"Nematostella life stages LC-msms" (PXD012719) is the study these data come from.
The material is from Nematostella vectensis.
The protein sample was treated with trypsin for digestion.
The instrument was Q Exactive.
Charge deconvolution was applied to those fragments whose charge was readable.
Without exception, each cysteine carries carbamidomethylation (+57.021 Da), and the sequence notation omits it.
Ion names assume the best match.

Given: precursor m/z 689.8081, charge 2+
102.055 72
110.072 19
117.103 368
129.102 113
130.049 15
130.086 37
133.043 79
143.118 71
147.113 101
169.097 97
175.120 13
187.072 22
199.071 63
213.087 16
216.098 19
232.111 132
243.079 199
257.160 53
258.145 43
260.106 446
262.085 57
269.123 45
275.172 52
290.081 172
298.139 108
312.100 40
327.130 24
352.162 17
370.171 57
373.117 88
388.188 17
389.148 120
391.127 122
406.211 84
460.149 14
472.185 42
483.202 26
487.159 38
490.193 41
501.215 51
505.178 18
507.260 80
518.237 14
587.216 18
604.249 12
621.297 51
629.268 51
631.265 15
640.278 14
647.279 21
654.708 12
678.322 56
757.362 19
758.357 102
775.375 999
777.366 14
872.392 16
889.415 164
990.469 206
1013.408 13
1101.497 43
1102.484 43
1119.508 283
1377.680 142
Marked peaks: 102.06 immonium E, 129.10 y1-H2O+, 130.09 y1-NH3+, 133.04 immonium C(cam), 147.11 y1+, 216.10 int TN, 232.11 a2+, 257.16 y2-H2O+, 258.15 y2-NH3+, 260.11 b2+, 262.09 int CE-CO, 269.12 int NPG, 275.17 y2+, 290.08 int CE, 370.17 int TNPG, 373.12 int CET-H2O, 388.19 y7++, 389.15 b3+, 391.13 int CET, 406.21 y3+, 472.19 b4-H2O+, 490.19 b4+, 501.22 int PGNTM, 507.26 y4+, 587.22 b5-NH3+, 604.25 b5+, 621.30 y5+, 629.27 int PGNTMQ, 631.27 y11-H2O++, 640.28 y11++, 678.32 y6+, 757.36 y7-H2O+, 758.36 y7-NH3+, 775.38 y7+, 872.39 y8-NH3+, 889.42 y8+, 990.47 y9+, 1101.50 y10-H2O+, 1102.48 y10-NH3+, 1119.51 y10+
Peptide call: VCETNPGNTMQK (firm, 99%)
Calculated monoisotopic mass: 1377.6017 Da | Mass error: -0.0 ppm | Bond coverage: 11 of 11 | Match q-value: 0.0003 | Protein: SUEL-type lectin domain-containing protein (NEMVEDRAFT_v1g232015, A7RMJ7) | Organism: Nematostella vectensis | Observed mass: 1377.602 Da